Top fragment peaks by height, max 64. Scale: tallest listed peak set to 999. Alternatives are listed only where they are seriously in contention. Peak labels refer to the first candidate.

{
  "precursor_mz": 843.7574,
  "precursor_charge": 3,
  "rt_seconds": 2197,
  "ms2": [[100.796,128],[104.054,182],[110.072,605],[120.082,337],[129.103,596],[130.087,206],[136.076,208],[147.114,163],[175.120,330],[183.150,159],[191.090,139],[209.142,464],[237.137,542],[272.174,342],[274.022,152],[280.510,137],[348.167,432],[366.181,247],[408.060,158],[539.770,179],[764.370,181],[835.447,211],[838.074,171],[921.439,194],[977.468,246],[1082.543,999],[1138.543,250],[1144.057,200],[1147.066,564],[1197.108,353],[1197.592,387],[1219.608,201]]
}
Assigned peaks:
m/z 175.120: y(1)
m/z 835.447: y(6)
m/z 539.770: y(9)^2
m/z 977.468: y(17)^2
m/z 1082.543: y(19)^2
m/z 1147.066: y(20)^2
m/z 237.137: b(2)
m/z 366.181: b(3)
m/z 1138.543: y(20)-NH3^2
m/z 348.167: b(3)-H2O
m/z 209.142: a(2)
m/z 838.074: precursor-NH3^3
m/z 110.072: immonium H
m/z 120.082: immonium F
Top hit: HVEPLLSLDNAFDAGDLREFDR
Confidence: strong, 90%
PTMs: none
Precursor mass error: +8.2 ppm
Explained intensity: 58%
Backbone bonds with an ion: 6 of 21
Taxon: Acididesulfobacillus acetoxydans
Residues the ladder does not order: H1-V2, P4-L5, L6-D13, A14-D16, L17-D21

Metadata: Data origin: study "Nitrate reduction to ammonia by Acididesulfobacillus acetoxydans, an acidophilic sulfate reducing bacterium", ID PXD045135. Species sampled: Acididesulfobacillus acetoxydans. Sample conditions: strain: DSM 29876; material: cells; medium: anoxic basal medium with glycerol and yeast extract; time: mid-exponential phase; treatment: nitrate as electron acceptor (20 mM nitrate). The proteins were cleaved with trypsin. Instrument: Orbitrap Exploris 480, HCD.